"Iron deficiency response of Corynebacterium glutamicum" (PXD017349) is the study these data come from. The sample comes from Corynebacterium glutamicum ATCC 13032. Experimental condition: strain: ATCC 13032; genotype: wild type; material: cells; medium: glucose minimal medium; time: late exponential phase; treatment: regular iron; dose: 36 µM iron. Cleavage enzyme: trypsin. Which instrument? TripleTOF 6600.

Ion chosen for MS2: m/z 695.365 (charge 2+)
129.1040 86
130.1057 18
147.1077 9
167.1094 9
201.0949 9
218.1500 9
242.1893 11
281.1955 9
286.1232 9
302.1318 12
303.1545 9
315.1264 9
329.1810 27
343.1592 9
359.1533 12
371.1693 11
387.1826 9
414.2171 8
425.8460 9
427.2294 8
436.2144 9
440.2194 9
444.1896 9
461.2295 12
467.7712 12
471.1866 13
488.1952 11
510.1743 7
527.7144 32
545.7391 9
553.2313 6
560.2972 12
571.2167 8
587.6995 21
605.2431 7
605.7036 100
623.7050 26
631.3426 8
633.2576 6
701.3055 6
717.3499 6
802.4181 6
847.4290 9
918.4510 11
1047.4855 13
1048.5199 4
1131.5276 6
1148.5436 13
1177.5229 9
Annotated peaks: 218.1500 is y(2), 461.2295 is y(4), 560.2972 is y(5), 631.3426 is y(6), 847.4290 is y(8), 918.4510 is y(9), 1047.4855 is y(10), 1148.5436 is y(11), 242.1893 is b(2), 129.1040 is y(1)-H2O, 329.1810 is y(3)-NH3, 1131.5276 is y(11)-NH3, 130.1057 is y(1)-H2O isotope
Suggested sequence: LKTEASEAVDQAK 99%
Modifications: none
Chemical formula: C58H100N16O23
Order not shown by the fragments: L1-K2, S6-E7, D10-Q11, A12-K13